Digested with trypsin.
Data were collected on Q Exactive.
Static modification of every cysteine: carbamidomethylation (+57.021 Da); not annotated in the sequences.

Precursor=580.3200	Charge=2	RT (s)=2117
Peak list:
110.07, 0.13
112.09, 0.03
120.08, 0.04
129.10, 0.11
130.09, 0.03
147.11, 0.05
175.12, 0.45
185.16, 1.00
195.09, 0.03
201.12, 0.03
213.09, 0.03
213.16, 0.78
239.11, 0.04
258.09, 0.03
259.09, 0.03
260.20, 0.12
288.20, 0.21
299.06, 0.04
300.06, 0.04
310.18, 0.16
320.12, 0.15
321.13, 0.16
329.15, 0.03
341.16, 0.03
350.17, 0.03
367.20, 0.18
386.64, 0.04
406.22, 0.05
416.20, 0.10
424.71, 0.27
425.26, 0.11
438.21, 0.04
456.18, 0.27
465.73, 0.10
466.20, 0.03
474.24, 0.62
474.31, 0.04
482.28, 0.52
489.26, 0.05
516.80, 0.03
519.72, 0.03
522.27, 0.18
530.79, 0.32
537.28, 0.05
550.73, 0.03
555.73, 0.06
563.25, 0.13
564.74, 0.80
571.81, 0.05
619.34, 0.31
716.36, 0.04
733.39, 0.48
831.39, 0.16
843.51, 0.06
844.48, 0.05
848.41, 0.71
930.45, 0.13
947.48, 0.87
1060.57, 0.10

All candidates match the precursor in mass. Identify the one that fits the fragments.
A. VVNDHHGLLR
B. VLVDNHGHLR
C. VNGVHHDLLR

B
Count the b and y ions that match: 4 for A, 15 for B and 4 for C.

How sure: firm
Peak labels: immonium H = 110.07, immonium R-NH3 = 112.09, y1 = 175.12, a2 = 185.16, int. HG = 195.09, b2 = 213.16, y2 = 288.20, y5(2+) = 310.18, int. VDN = 329.15, y6(2+) = 367.20, y7-NH3(2+) = 416.20, y7(2+) = 424.71, y3 = 425.26, y8-NH3(2+) = 465.73, y8(2+) = 474.24, y4 = 482.28, y9-NH3(2+) = 522.27, y9(2+) = 530.79, parent-NH3(2+) = 571.81, y5 = 619.34, y6-NH3 = 716.36, y6 = 733.39, y7-NH3 = 831.39, y7 = 848.41, y8-NH3 = 930.45, y8 = 947.48, y9 = 1060.57